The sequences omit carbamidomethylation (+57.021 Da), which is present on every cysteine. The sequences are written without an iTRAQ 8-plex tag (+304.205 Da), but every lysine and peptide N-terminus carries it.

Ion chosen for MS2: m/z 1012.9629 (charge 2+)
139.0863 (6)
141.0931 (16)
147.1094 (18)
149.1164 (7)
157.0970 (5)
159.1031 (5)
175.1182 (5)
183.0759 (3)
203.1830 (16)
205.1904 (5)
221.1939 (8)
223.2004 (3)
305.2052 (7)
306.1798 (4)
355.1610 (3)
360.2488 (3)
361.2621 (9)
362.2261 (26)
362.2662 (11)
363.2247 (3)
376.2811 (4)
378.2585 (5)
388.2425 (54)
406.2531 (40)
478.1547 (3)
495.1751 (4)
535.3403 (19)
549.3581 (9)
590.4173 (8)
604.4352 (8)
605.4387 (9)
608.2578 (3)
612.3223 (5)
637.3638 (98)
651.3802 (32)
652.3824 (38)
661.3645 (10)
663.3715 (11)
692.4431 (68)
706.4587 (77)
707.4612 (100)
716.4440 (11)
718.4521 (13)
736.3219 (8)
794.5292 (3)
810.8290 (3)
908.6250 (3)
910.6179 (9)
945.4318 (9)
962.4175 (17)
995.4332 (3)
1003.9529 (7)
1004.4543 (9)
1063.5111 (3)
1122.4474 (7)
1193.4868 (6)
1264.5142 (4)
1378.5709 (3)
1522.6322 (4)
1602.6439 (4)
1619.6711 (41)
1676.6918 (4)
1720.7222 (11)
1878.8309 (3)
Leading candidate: TPGSNAACPEQLCCR [99%]
Bonds covered: 11 of 14
Protein match: Sphingomyelin phosphodiesterase (C7M84_010763, A0A423T323)
Position in protein: 208-222
Precursor neutral mass: 2023.911 Da
Fragment ions: 175.12 = y1+ | 495.18 = y3+ | 608.26 = y4+ | 736.32 = y5+ | 962.42 = y7+ | 1122.45 = y8+ | 1193.49 = y9+ | 1264.51 = y10+ | 1378.57 = y11+ | 1522.63 = y13+ | 1619.67 = y14+ | 406.25 = b1+ | 1063.51 = b8+ | 478.15 = y3-NH3+ | 1602.64 = y14-NH3+ | 378.26 = a1+ | 1003.95 = prec-H2O++ | 1004.45 = prec-NH3++

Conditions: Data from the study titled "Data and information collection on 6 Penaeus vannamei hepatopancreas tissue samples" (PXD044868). Sample from Penaeus vannamei. Experimental condition: material: hepatopancreas; treatment: white spot syndrome virus infection; time: 12 h post infection. Protease used: trypsin. Data acquired on Q Exactive HF.